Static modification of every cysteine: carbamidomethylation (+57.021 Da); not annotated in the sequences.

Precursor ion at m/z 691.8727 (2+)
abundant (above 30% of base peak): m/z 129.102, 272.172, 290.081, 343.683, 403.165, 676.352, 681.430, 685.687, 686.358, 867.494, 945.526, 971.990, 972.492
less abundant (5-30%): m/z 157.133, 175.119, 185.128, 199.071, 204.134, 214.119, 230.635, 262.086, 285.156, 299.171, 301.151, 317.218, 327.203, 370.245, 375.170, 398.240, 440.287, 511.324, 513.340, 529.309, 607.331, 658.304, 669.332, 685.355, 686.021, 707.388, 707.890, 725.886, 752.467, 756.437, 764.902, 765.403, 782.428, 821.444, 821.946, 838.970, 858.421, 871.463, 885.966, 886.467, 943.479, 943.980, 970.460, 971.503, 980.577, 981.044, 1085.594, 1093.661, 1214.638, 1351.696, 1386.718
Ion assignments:
m/z 204.13: y2+ +GK
m/z 317.22: y3+ +L
m/z 513.34: y5+ +PV
m/z 681.43: y7+ +PA
m/z 752.47: y8+ +A
m/z 867.49: y9+ +D
m/z 980.58: y10+ +L
m/z 1093.66: y11+ +I
m/z 290.08: b2+ +CE
m/z 403.17: b3+ +I
m/z 129.10: y1-H2O+
m/z 262.09: a2+
m/z 375.17: a3+
Peptide call: CEILDAPAPVLGK (weak) or CELLDAPAPVLGK (weak)
Mass alone cannot separate the I and L versions.
Neutral mass: 1381.731 Da
Apparently also in the isolation window: LAGGVLLVHETLDQVKEPR, 3+, precursor 692.06. Ions: y1+ 175.12, b2+ 185.13, y2+ 272.17, b4+ 299.17, b5+ 398.24, b6+ 511.32, y4+ 529.31, y6+ 756.44, y7+ 871.46, y9+ 1085.59, y10+ 1214.64, y11+ 1351.70

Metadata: Sample conditions: organism: Homo sapiens; method: Orbitrap Fusion Lumos, trypsin digest, EThcD. The proteins underwent trypsin digestion. Tandem mass spectra were obtained by HCD.